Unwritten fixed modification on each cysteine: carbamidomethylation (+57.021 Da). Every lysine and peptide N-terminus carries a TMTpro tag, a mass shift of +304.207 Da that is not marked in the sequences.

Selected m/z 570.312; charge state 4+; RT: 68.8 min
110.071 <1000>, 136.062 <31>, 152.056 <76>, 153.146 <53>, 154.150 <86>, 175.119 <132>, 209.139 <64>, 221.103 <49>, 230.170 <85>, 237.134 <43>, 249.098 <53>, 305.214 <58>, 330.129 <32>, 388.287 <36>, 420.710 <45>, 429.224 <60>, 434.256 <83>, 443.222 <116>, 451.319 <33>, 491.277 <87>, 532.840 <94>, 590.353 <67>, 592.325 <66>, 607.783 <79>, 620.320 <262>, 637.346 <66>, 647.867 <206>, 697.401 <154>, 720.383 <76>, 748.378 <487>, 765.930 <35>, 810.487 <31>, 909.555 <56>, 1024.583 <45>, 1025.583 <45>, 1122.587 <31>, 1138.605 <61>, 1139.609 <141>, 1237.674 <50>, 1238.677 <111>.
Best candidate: EGEQHVDDVSSALKR
Est. probability: 99%
Runners-up: -
Modifications: only the fixed ones; Calculated mass: 2277.2210 Da; Share of listed intensity explained: 75%; Cleavages seen: 9 of 14
Assigned peaks: 175.119 = y1 +R | 532.840 = y7^2 | 590.353 = y8^2 +D | 647.867 = y9^2 +D | 697.401 = y10^2 +V | 765.930 = y11^2 +H | 434.256 = b1 +E | 491.277 = b2 +G | 620.320 = b3 +E | 748.378 = b4 +Q | 443.222 = b5^2 +H | 607.783 = b8^2 +VDD | 592.325 = a3 | 720.383 = a4 | 1139.609 = parent^2 | 209.139 = int HV-CO | 237.134 = int HV | 330.129 = int VDD | 110.071 = imm H | 305.214 = intact tag

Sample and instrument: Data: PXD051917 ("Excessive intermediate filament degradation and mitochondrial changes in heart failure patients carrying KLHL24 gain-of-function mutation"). Source organism: Homo sapiens. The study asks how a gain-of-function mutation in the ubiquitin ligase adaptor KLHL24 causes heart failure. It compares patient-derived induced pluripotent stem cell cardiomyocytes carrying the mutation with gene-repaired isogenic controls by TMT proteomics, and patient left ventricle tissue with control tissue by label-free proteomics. Digestion enzyme: trypsin. The instrument was Orbitrap Exploris 480, and the fragmentation method was HCD.